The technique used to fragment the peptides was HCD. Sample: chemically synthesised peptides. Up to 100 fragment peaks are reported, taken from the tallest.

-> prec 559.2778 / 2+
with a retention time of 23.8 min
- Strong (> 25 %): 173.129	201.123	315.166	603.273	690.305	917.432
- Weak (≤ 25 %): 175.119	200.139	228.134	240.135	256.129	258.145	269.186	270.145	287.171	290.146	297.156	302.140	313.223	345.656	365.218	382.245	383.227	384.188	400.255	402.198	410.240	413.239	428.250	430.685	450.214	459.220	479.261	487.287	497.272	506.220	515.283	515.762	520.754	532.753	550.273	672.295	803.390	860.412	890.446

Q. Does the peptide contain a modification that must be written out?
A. No, none.

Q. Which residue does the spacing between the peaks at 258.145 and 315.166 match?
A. The peaks are 57.021 apart, matching glycine (G) with residue mass 57.021.

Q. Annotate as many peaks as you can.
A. 175.119: y1 +R | 290.146: y2 +D | 506.220: y4 +SE | 603.273: y5 +P | 302.140: y5^2 | 690.305: y6 +S | 345.656: y6^2 | 803.390: y7 +I | 402.198: y7^2 | 860.412: y8 +G | 917.432: y9 +G | 459.220: y9^2 | 515.762: y10^2 +L | 201.123: b2 +SL | 258.145: b3 +G | 315.166: b4 +G | 428.250: b5 +I | 515.283: b6 +S | 672.295: y6-18 | 450.214: y9-18^2 | 240.135: b3-18 | 297.156: b4-18 | 410.240: b5-18 | 497.272: b6-18 | 173.129: a2 | 287.171: a4 | 400.255: a5 | 487.287: a6 | 550.273: precursor-18^2 | 228.134: LGG internal

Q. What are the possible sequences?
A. SLGGISPSEDR
P(correct): 99%

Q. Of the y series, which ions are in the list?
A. y1, y2, y4, y5, y6, y7, y8, y9 and y10.

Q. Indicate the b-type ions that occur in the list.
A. b2, b3, b4, b5 and b6.